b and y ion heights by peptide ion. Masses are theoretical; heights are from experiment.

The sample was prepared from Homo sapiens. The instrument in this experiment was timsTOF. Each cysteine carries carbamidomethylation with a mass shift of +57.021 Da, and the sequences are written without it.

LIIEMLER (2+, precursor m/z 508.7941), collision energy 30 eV
227.175 36 b2
340.259 14 b3
417.246 11 y3
548.286 41 y4
600.343 8 b5
677.329 58 y5
790.413 100 y6
903.497 12 y7

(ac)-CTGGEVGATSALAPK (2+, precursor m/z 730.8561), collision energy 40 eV
244.166 40 y2
361.118 44 b3
418.139 12 b4
547.182 100 b5
586.356 44 y6
646.250 50 b6
703.272 39 b7
815.462 52 y9
914.531 47 y10
1033.426 38 b11
1100.595 24 y12
1146.510 40 b12
1157.616 40 y13
1217.547 35 b13

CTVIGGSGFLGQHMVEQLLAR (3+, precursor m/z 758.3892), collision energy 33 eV
262.086 31 b2
359.240 57 y3
361.154 24 b3
474.238 57 b4
600.383 32 y5
697.882 100 y12^2
772.871 38 b15^2
799.927 24 y14^2
828.494 47 y7
843.443 31 y15^2
871.954 38 y16^2
900.465 60 y17^2
957.007 62 y18^2
959.534 33 y8
1006.541 27 y19^2
1014.506 32 b19^2
1096.593 39 y9
1281.673 21 y11

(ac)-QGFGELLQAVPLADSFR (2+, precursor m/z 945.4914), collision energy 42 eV
228.098 29 b2
409.219 30 y3
432.188 66 b4
524.246 31 y4
561.230 41 b5
595.283 36 y5
674.314 49 b6
787.398 28 b7
805.420 100 y7
904.489 50 y8
915.457 17 b8
975.526 20 y9
986.494 32 b9
1085.563 31 b10
1103.584 18 y10
1216.668 22 y11
1329.753 28 y12
1568.796 15 b15

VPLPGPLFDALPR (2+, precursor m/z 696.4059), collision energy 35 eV
310.213 74 b3
407.265 99 b4
456.293 59 y4
464.287 41 b5
718.388 35 y6
821.492 54 b8
928.525 96 y8
936.519 37 b9
985.547 27 y9
1082.599 100 y10
1195.683 76 y11

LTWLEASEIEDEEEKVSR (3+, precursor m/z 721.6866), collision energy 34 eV
215.139 17 b2
262.151 23 y2
361.219 32 y3
401.218 29 b3
489.314 15 y4
514.302 22 b4
560.759 25 y9^2
617.302 29 y10^2
618.357 14 y5
643.345 11 b5
681.823 12 y11^2
714.382 9 b6
725.339 46 y12^2
760.857 52 y13^2
801.414 10 b7
825.379 100 y14^2
876.442 24 y7
881.921 57 y15^2
930.457 11 b8
951.454 8 b16^2
974.960 62 y16^2
991.469 7 y8
1025.484 18 y17^2
1043.541 24 b9
1120.512 11 y9
1233.596 13 y10
1362.638 15 y11
1449.670 7 y12
1520.708 19 y13

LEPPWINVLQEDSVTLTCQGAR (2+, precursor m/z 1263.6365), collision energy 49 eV
591.267 100 y5
692.314 100 y6
736.403 65 b6
805.398 36 y7
850.446 46 b7
1434.726 75 b12
1464.675 48 y13

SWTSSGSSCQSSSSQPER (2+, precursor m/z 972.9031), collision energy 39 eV
401.214 100 y3
529.273 48 y4
616.305 76 y5
693.284 41 b7
703.337 86 y6
780.316 71 b8
790.369 58 y7
877.401 29 y8
1005.460 62 y9
1068.405 65 b10
1165.490 41 y10
1252.522 62 y11
1329.501 47 b13
1339.554 29 y12
1483.608 29 y14

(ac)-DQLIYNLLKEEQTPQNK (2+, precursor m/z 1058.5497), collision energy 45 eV
261.156 86 y2
399.187 54 b3
486.267 100 y4
512.271 25 b4
587.315 53 y5
902.462 47 b7
973.458 57 y8
1015.546 36 b8
1101.553 59 y9
1441.765 37 y12